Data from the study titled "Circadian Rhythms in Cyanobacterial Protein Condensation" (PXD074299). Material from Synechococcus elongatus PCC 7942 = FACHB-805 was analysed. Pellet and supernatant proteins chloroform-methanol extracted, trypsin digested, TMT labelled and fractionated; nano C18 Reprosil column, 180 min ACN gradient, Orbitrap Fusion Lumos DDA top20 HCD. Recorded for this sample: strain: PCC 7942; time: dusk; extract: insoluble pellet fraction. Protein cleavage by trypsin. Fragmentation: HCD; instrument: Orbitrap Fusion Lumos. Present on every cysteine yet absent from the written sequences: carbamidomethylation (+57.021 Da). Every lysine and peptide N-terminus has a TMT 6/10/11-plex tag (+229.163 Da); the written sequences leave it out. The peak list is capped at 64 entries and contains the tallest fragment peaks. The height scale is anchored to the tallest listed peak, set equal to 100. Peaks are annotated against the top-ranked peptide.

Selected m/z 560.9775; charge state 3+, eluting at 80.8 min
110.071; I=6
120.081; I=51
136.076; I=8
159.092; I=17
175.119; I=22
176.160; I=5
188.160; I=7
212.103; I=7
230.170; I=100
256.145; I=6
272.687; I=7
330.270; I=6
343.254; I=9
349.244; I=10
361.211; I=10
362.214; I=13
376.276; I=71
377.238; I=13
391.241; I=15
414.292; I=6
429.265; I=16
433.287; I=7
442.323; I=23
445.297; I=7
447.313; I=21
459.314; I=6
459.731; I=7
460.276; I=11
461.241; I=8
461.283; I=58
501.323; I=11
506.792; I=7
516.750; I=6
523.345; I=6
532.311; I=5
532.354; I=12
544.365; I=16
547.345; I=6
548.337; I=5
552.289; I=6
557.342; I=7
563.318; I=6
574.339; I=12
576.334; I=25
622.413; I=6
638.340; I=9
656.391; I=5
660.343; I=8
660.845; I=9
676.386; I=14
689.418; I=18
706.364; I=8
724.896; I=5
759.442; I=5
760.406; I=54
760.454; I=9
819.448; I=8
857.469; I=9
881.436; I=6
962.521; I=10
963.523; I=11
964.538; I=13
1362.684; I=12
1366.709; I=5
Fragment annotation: [(120.081, "imm(F)"), (159.092, "imm(W)"), (230.170, "intact tag"), (376.276, "y1"), (429.265, "b2"), (459.314, "y2-CH4SO"), (461.241, "y5(2+)"), (548.337, "a3"), (574.339, "y3-CH4SO"), (576.334, "b3"), (638.340, "y3"), (689.418, "b4"), (760.454, "b5"), (857.469, "y5-CH4SO")]
Best candidate: AQFLAPWDM[Oxidation]K - 99%
Elemental formula: C73[13C]8H123N15[15N]2O19S; Matched intensity: 39%; Cleavages seen: 6 of 9; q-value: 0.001; Residues whose order the peaks leave open: A1-Q2, P6-W7, D8-M9